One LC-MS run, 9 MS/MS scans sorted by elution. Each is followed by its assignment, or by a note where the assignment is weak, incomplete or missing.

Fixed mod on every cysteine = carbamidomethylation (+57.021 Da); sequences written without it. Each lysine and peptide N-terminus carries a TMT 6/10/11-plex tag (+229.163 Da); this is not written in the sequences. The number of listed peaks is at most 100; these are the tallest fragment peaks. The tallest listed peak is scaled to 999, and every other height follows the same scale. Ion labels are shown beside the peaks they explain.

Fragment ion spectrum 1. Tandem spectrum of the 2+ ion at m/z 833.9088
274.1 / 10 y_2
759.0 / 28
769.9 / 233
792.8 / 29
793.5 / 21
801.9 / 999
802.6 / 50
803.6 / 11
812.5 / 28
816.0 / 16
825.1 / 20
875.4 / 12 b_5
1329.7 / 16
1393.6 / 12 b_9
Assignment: QQM(ox)LENQM(ox)EVR
Certainty: low
Competing matches: -

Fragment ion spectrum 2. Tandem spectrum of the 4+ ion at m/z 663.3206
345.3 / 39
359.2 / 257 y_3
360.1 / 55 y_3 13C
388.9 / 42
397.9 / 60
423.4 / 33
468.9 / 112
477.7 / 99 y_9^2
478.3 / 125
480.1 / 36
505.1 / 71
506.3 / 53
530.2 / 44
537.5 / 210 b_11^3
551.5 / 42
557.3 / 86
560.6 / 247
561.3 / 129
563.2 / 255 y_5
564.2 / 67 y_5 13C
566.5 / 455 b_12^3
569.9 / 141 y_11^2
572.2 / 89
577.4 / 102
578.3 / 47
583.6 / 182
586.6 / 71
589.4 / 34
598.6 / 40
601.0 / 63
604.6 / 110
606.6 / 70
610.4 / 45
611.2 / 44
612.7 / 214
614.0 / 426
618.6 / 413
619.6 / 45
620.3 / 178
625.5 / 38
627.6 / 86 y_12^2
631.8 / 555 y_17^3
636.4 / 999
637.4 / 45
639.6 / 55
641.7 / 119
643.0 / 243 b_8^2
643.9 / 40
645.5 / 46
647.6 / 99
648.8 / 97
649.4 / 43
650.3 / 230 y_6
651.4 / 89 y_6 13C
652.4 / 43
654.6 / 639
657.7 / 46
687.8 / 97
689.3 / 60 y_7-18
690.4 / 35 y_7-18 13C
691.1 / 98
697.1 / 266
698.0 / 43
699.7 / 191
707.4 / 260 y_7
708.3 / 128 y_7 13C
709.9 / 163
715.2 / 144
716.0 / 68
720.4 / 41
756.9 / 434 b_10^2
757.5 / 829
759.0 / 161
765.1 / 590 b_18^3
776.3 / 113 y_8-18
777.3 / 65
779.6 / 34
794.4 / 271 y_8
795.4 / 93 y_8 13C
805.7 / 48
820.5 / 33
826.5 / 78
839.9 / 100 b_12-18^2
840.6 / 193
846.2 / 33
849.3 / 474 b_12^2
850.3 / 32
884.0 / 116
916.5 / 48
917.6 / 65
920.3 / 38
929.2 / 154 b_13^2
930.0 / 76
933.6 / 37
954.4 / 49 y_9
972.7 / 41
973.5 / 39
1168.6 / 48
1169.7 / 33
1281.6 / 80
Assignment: YHEVHYILLDPSCSGSGM(ox)PSR
Certainty: very high
Competing matches: -

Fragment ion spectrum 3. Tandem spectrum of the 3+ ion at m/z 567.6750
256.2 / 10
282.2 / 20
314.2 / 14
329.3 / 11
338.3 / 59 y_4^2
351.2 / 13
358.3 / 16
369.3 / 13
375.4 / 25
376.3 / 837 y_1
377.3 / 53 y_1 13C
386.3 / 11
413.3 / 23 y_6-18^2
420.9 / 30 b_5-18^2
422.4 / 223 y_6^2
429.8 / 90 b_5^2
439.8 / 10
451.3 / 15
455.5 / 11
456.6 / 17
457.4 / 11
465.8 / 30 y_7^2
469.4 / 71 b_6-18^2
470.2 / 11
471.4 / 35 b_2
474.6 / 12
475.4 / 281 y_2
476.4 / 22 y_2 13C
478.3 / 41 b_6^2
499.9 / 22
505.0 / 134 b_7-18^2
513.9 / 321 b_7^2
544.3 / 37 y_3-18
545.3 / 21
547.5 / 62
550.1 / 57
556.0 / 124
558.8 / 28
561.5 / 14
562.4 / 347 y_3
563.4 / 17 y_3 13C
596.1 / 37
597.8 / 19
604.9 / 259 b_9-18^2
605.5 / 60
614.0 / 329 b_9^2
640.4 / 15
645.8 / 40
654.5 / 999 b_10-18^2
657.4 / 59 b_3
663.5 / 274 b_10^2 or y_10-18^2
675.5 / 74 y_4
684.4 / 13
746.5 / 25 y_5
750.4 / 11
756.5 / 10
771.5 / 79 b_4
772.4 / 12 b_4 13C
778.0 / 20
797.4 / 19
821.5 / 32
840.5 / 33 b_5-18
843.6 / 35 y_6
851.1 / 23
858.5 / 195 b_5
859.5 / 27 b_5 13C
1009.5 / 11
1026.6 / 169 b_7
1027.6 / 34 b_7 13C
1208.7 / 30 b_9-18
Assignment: QIWNSPAISVK
Certainty: very high
Competing matches: -

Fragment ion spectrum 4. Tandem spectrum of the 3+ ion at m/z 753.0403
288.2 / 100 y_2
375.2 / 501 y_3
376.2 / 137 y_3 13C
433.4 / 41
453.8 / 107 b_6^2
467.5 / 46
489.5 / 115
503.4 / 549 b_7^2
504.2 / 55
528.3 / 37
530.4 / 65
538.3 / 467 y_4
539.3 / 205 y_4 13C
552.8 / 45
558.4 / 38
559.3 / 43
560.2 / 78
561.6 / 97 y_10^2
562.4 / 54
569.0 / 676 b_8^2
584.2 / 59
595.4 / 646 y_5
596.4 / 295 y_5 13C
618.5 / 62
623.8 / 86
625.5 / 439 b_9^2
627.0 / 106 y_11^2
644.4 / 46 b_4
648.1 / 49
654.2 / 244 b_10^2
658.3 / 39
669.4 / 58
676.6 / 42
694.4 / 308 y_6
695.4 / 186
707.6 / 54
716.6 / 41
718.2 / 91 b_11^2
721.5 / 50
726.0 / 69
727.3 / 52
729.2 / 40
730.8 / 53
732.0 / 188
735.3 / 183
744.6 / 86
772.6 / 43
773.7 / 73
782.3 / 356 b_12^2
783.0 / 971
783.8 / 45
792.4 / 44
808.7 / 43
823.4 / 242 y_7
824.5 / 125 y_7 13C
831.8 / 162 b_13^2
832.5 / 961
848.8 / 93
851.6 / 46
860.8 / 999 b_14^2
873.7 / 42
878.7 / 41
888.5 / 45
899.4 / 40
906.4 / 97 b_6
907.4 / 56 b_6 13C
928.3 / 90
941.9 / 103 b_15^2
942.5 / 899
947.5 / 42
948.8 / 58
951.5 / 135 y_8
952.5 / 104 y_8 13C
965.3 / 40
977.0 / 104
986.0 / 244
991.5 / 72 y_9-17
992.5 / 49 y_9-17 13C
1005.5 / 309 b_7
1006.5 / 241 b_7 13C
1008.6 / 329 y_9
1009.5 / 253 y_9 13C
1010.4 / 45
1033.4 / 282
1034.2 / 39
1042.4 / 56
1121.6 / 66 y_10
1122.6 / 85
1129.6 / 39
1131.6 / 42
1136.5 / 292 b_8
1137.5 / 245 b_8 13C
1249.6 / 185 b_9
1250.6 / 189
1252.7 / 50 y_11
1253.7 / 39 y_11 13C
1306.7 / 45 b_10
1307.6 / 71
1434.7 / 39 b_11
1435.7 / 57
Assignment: VADEM(ox)DVMLGQEVGYSIR
Certainty: very high
Competing matches: -

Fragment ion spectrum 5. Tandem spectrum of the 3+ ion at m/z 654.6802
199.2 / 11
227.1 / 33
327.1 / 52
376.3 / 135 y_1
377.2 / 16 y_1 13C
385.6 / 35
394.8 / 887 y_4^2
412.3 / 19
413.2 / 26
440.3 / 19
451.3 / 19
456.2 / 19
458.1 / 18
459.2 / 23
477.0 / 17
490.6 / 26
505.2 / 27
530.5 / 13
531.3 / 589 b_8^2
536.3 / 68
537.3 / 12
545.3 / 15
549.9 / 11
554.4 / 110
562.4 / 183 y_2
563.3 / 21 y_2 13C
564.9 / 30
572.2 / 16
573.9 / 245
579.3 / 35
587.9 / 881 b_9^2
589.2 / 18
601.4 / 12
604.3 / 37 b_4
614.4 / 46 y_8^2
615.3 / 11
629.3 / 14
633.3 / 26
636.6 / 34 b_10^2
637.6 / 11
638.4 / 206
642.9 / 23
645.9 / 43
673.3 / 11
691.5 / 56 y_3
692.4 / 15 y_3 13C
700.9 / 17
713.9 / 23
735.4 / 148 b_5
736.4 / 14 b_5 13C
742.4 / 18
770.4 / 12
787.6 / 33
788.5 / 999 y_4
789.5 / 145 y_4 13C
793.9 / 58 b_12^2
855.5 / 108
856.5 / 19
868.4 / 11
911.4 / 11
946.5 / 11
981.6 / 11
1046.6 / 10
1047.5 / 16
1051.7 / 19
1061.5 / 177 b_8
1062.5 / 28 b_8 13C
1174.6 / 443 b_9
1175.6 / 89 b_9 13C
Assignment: GIGM(ox)MPNDIPEWK
Certainty: high
Competing matches: -

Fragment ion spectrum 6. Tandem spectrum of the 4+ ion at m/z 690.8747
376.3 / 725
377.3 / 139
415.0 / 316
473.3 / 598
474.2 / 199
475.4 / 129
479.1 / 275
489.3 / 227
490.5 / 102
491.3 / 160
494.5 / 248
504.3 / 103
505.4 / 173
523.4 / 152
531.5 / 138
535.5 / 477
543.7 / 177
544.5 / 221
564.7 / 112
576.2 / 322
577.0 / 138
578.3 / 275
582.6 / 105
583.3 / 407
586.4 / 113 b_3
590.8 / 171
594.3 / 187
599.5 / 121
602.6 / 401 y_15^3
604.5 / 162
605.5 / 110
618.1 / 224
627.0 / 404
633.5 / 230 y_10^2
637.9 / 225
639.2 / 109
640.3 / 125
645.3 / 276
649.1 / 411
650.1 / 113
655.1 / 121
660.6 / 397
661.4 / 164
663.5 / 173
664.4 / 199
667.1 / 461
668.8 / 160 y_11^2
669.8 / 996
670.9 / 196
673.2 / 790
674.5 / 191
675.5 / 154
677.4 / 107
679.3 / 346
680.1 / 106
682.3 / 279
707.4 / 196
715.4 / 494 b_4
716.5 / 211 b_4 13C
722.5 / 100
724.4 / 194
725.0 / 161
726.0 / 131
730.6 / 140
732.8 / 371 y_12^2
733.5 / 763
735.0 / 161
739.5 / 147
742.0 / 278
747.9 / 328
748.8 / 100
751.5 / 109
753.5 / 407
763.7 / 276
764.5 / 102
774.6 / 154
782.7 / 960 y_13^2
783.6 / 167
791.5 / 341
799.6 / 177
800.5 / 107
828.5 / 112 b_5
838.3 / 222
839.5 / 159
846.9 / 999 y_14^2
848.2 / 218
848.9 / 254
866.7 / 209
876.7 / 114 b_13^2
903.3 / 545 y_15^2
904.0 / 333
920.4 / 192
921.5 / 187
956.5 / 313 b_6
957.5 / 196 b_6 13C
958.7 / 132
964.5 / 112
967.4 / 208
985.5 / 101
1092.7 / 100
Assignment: QVEELQLQVQAQQQAWQALHR
Certainty: very high
Competing matches: -

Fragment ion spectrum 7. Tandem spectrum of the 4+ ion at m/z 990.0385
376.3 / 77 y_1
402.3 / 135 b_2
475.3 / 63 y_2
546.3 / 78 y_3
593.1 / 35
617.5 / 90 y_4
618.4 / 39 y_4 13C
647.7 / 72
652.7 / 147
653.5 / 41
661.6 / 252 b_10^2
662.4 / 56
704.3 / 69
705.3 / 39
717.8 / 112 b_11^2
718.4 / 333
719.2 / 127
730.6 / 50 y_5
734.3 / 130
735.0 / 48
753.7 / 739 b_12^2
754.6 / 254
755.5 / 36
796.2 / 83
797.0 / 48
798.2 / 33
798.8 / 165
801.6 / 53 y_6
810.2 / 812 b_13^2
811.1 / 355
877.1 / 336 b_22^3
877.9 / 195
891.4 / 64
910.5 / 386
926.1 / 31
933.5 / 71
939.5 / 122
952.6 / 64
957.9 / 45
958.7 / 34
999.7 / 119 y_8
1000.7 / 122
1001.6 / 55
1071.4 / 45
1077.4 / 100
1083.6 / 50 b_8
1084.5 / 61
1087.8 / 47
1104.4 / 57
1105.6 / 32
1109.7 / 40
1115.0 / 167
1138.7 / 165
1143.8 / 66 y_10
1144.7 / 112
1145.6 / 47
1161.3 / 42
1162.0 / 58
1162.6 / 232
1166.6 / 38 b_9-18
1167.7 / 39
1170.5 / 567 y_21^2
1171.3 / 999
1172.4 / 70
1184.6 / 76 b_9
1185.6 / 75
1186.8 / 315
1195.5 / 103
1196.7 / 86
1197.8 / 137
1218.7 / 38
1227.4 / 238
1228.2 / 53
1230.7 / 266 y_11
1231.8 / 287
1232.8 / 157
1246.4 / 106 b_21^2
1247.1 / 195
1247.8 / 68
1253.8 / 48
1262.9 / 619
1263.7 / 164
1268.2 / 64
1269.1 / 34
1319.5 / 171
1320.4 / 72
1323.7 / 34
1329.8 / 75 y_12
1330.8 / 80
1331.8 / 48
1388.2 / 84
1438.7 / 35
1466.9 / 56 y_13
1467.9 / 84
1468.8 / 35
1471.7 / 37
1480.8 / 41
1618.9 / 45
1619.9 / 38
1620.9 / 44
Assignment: GDPQQQSITHIAIPQEAYNAVHVSGSPTALAAVK
Certainty: very high
Competing matches: -

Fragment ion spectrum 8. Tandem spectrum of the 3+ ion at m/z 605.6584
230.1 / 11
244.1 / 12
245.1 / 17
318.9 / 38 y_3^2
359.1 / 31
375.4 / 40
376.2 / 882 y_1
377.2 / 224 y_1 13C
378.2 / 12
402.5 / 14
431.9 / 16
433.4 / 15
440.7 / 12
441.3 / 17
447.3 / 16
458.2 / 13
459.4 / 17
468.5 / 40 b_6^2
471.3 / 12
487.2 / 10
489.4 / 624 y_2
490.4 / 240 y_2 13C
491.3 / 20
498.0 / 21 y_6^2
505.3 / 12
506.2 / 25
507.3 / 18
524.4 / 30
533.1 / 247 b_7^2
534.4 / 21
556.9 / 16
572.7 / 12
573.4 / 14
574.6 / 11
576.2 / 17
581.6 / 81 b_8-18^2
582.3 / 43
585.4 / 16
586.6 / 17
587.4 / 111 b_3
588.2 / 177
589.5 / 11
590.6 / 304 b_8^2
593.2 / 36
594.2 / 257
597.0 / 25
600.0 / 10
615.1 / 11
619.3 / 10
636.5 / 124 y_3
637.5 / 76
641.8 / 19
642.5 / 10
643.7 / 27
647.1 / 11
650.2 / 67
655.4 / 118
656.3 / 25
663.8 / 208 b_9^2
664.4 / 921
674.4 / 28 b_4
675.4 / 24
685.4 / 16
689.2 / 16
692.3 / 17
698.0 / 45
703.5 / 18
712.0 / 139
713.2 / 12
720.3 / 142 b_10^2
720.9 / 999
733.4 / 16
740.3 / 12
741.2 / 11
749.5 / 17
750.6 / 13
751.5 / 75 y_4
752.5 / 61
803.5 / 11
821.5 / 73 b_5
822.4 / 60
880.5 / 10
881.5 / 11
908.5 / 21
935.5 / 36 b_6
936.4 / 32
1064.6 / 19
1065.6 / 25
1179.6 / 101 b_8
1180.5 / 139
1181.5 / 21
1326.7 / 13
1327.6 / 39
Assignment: DLESFNEDFLK
Certainty: very high
Competing matches: -

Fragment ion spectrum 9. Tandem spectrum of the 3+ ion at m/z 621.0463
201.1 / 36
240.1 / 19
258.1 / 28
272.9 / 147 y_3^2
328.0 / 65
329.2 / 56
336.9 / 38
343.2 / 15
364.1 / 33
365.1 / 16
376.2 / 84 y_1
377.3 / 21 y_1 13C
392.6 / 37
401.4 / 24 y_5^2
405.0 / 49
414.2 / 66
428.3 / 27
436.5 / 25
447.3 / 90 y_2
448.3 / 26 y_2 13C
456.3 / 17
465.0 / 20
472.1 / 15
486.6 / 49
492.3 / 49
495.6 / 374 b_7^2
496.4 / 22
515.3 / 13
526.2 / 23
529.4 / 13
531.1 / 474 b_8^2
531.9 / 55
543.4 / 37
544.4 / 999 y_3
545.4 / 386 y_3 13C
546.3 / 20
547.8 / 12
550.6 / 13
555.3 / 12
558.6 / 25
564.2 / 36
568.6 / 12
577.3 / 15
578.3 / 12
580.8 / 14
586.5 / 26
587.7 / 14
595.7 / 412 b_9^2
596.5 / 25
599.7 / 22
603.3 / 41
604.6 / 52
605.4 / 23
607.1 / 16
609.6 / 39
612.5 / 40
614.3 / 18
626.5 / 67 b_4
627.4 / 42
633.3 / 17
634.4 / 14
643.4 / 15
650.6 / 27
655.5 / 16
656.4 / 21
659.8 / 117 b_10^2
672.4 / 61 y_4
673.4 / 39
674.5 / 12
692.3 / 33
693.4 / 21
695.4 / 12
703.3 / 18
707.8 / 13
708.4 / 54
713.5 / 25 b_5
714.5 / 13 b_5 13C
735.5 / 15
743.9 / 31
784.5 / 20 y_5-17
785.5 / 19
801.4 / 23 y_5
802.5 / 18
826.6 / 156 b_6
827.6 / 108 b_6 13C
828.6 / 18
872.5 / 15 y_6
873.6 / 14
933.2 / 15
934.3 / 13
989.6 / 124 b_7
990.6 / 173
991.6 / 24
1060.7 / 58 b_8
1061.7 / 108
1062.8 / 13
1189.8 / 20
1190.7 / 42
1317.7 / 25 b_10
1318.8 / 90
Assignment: LLGISLYAEQPAK
Certainty: very high
Competing matches: -

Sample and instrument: Derived from Homo sapiens. Experimental condition: run type: fraction series; strain: Jurkat; material: cells; health: T-cell acute lymphoblastic leukemia cell line; time: 4 hours; tmt channels: vehicle (DMSO) x3, ALV1 1 µM, ALV2 1 µM; fraction: 7. The protein sample was treated with trypsin for digestion. For these measurements the instrument was Orbitrap Fusion Lumos and fragmentation was done by CID. The fragment scans are low resolution (about ±0.5 m/z).